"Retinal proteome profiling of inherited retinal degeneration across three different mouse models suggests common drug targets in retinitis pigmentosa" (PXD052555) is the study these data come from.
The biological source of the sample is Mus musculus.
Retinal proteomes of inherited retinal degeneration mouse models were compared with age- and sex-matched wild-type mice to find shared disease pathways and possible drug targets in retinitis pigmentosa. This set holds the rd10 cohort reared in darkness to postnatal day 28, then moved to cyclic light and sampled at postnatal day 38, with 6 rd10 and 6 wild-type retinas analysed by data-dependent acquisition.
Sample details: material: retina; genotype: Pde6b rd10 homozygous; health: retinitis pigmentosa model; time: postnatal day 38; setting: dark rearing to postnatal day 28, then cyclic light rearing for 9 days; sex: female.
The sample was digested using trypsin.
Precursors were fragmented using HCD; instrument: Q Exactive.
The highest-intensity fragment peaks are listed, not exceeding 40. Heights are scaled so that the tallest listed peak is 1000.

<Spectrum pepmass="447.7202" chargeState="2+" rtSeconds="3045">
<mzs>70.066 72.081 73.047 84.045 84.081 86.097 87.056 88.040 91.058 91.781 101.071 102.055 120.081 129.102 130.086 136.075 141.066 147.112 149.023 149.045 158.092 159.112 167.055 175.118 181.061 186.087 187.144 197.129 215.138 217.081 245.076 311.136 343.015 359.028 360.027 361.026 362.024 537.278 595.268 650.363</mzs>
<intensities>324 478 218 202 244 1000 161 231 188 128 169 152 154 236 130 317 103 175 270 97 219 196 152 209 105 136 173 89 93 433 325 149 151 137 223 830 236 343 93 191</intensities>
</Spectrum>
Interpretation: DEINFTR, 90%
Monoisotopic mass: 893.4243 Da
Matched intensity: 38%
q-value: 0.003
Source protein: Keratin, type II cytoskeletal 4 (Krt4, P07744)
Precursor neutral mass: 893.426 Da
Order not fixed by the main ion series: D1-E2, N4-T6
Labelled peaks:
  84.05 imm. E-H2O
  86.10 imm. L/I
  87.06 imm. N
  88.04 a1
  102.06 imm. E
  120.08 imm. F
  158.09 y1-NH3
  175.12 y1
  217.08 a2
  245.08 b2
  537.28 y4
  650.36 y5